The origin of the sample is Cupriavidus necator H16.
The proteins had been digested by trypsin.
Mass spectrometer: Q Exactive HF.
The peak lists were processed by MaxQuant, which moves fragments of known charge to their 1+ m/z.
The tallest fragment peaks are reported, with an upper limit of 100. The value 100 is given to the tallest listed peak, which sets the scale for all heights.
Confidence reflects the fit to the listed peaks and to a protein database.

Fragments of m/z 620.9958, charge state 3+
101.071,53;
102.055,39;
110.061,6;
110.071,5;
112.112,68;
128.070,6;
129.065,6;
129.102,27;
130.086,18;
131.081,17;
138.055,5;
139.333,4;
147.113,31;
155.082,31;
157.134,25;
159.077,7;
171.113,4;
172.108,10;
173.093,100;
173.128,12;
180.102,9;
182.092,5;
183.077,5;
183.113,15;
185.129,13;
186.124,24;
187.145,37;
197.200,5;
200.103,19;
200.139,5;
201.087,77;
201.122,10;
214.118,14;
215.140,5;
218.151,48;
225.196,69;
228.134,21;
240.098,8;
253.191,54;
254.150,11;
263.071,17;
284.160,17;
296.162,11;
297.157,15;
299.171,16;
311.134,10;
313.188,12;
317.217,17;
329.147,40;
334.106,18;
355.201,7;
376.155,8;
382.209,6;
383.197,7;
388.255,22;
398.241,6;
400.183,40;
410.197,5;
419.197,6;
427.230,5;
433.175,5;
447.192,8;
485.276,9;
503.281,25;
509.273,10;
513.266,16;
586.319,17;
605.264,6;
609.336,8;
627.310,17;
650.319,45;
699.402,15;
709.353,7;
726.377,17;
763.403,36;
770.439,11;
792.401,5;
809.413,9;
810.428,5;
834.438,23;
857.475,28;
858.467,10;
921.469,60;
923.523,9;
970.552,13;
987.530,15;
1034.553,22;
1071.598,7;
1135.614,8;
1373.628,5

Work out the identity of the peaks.
147.113: y1+ +K, 218.151: y2+ +A, 317.217: y3+ +V, 388.255: y4+ +A, 503.281: y5+ +D, 650.319: y6+ +M[Oxidation], 763.403: y7+ +I, 382.209: y7++, 834.438: y8+ +A, 921.469: y9+ +S, 1034.553: y10+ +L, 1135.614: y11+ +T, 201.087: b2+ +AE, 329.147: b3+ +Q, 400.183: b4+ +A, 513.266: b5+ +L, 627.310: b6+ +N, 726.377: b7+ +V, 129.102: y1-H2O+, 130.086: y1-NH3+, 200.139: y2-H2O+, 201.122: y2-NH3+, 485.276: y5-H2O+, 586.319: y6-CH4SO+, 699.402: y7-CH4SO+, 770.439: y8-CH4SO+, 857.475: y9-CH4SO+, 970.552: y10-CH4SO+, 509.273: y10-NH3++, 1071.598: y11-CH4SO+, 183.077: b2-H2O+, 311.134: b3-H2O+, 709.353: b7-NH3+, 809.413: b8-H2O+, 173.093: a2+, 131.081: internal-SA-CO, 157.134: internal-AL-CO, 159.077: internal-SA, 171.113: internal-AV, 172.108: internal-QA-CO, 185.129: internal-AL, 186.124: internal-NV-CO, 187.145: internal-TL-CO, 200.103: internal-QA, 214.118: internal-NV, 215.140: internal-TL, 228.134: internal-LN, 263.071: internal-M[Oxidation]D, 299.171: internal-ALN, 313.188: internal-QAL, 334.106: internal-M[Oxidation]DA, 376.155: internal-IM[Oxidation]D, 398.241: internal-ALNV, 419.197: internal-SAIM[Oxidation], 427.230: internal-QALN, 433.175: internal-M[Oxidation]DAV, 447.192: internal-AIM[Oxidation]D, 101.071: imm(Q), 102.055: imm(E)

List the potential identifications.
AEQALNVTLSAIM[Oxidation]DAVAK, 0.99

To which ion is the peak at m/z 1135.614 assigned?
You are looking at y11+ at m/z 1135.614, which corresponds to the last 11 residues (TLSAIMDAVAK), charge 1+.

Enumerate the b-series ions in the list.
b2, b3, b4, b5, b6 and b7.

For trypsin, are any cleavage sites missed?
None present.